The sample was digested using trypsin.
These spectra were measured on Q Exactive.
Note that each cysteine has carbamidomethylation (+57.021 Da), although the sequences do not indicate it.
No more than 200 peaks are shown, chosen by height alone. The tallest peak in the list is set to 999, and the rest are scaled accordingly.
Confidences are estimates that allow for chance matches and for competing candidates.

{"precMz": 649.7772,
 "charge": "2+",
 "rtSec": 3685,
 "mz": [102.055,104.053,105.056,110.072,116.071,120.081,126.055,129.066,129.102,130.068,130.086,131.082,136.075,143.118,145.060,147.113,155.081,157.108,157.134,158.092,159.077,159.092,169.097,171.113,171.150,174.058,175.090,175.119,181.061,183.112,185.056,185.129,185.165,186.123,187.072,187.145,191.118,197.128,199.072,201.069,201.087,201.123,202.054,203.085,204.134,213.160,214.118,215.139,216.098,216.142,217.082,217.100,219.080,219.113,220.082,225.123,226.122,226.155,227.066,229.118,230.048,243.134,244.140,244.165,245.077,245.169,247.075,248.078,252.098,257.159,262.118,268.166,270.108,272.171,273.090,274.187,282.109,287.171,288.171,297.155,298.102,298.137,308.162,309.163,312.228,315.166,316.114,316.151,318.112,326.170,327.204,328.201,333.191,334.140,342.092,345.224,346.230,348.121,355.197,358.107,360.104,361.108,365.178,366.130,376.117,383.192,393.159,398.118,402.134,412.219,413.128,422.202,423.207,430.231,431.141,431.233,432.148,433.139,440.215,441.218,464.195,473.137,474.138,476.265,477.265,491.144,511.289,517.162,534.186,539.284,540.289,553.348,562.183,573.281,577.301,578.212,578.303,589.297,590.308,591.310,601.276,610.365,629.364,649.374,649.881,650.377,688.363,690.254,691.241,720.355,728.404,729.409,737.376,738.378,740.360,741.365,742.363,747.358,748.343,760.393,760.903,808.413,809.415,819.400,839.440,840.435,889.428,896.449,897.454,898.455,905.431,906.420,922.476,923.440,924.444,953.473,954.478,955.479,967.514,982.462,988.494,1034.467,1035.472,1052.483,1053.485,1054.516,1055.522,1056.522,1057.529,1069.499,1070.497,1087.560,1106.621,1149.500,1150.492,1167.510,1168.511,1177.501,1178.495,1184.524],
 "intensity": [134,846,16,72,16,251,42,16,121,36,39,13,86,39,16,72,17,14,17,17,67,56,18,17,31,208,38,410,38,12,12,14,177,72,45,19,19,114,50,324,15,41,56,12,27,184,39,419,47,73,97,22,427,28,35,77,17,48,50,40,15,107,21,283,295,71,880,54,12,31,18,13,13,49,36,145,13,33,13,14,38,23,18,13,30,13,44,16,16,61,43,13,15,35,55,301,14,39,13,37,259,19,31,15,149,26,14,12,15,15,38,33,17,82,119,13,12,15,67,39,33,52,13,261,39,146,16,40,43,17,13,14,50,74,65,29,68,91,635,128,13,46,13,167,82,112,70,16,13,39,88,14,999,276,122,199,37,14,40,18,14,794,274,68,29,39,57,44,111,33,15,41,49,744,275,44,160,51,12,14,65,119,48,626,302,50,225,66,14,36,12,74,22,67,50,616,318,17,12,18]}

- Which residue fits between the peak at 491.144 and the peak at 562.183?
  The step is 71.039; alanine (A) has residue mass 71.037 and matches it.

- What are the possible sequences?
  MDEDAFNMAVR - confident

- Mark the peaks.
  175.12 → y(1)
274.19 → y(2)
345.22 → y(3)
476.27 → y(4)
590.31 → y(5)
737.38 → y(6)
808.41 → y(7)
923.44 → y(8)
1052.48 → y(9)
1167.51 → y(10)
247.08 → b(2)
376.12 → b(3)
491.14 → b(4)
562.18 → b(5)
157.11 → y(1)-H2O
158.09 → y(1)-NH3
257.16 → y(2)-NH3
328.20 → y(3)-NH3
573.28 → y(5)-NH3
720.36 → y(6)-NH3
905.43 → y(8)-H2O
906.42 → y(8)-NH3
1034.47 → y(9)-H2O
1149.50 → y(10)-H2O
358.11 → b(3)-H2O
473.14 → b(4)-H2O
691.24 → b(6)-H2O
219.08 → a(2)
348.12 → a(3)
534.19 → a(5)
143.12 → internal-AV-CO
159.08 → internal-DA-CO
171.11 → internal-AV
175.09 → internal-MA-CO
187.07 → internal-DA
191.12 → internal-AF-CO
203.09 → internal-MA
217.08 → internal-DE-CO
219.11 → internal-AF
227.07 → internal-DE-H2O
245.08 → internal-DE
262.12 → internal-FN
298.10 → internal-EDA-H2O
316.11 → internal-EDA
334.14 → internal-DAF
342.09 → internal-DED-H2O
360.10 → internal-DED
393.16 → internal-FNM
431.14 → internal-DEDA
464.20 → internal-AFNM
102.06 → Imm-E
104.05 → Imm-M
120.08 → Imm-F
105.06 → Imm-M 13C
220.08 → a(2) 13C
248.08 → b(2) 13C
346.23 → y(3) 13C
361.11 → internal-DED 13C
432.15 → internal-DEDA 13C
474.14 → b(4)-H2O 13C
477.27 → y(4) 13C
591.31 → y(5) 13C
738.38 → y(6) 13C
809.42 → y(7) 13C
1035.47 → y(9)-H2O 13C
1168.51 → y(10) 13C
Likely interfering peptide: ELTGGVYFGEPK, 2+, precursor 648.83. Ions: y(1) 147.11, b(2) 243.13, y(2) 244.17, y(4) 430.23, y(5) 577.30, y(6) 740.36, y(8) 896.45, b(9) 924.44, y(9) 953.47, b(10) 1053.49, y(10) 1054.52